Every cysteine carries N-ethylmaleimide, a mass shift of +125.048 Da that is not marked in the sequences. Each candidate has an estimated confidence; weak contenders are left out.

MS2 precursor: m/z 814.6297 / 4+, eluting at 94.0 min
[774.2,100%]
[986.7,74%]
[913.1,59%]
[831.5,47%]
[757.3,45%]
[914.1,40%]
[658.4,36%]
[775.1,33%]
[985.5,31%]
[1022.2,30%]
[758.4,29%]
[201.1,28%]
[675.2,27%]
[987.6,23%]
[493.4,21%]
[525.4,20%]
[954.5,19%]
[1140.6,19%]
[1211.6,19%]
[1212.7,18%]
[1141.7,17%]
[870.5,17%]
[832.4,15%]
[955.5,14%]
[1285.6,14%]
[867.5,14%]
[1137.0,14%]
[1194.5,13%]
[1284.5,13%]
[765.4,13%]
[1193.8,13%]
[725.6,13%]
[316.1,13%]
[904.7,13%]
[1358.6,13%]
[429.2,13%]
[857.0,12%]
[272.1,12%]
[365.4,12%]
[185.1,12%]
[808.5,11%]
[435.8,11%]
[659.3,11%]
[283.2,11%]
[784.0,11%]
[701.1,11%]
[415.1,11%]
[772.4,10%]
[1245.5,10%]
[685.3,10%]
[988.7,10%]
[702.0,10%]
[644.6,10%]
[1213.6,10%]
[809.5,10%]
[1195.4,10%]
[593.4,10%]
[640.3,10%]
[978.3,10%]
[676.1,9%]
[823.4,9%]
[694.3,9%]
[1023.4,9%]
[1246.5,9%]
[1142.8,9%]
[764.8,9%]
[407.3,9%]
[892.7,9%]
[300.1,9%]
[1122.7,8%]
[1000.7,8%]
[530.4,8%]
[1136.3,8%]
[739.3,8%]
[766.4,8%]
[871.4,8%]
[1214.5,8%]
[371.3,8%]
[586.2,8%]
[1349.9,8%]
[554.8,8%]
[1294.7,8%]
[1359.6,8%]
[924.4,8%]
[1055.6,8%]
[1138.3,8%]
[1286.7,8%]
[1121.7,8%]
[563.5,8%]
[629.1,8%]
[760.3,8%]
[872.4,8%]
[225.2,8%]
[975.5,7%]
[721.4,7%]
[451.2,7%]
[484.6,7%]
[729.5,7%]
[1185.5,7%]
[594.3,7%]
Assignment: YQHTGAVLDCAFYDPTHAWSGGLDHQLK
Match confidence: 0.99
Elemental formula: C147H207N39O44S
Monoisotopic mass: 3254.4880 Da
Error: +0.5 ppm
Backbone bonds with an ion: 17 of 27
Stretches of unproven order: Y1-H3, T4-A6, T16-H17, G21-L23, H25-K28
Fragment annotation:
525.4,y4
640.3,y5
867.5,y8
954.5,y9
1140.6,y10
1211.6,y11
725.6,y13(2+)
774.2,y14(2+)
831.5,y15(2+)
913.1,y16(2+)
986.7,y17(2+)
1022.2,y18(2+)
1136.3,y19(2+)
1193.8,y20(2+)
429.2,b3
658.4,b6
757.3,b7
870.5,b8
435.8,b8(2+)
985.5,b9
493.4,b9(2+)
1284.5,b11
371.3,y3-NH3
659.3,b6 M+1
758.4,b7 M+1
871.4,b8 M+1
955.5,y9 M+1
1141.7,y10 M+1
1212.7,y11 M+1

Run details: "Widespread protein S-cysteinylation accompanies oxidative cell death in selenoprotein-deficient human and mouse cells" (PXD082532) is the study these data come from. Species in the dataset: Homo sapiens and Mus musculus. Proteins were proteolysed with trypsin. Spectra were acquired by HCD fragmentation; the instrument was Orbitrap Fusion Lumos. The fragment scans are low resolution (about ±0.5 m/z).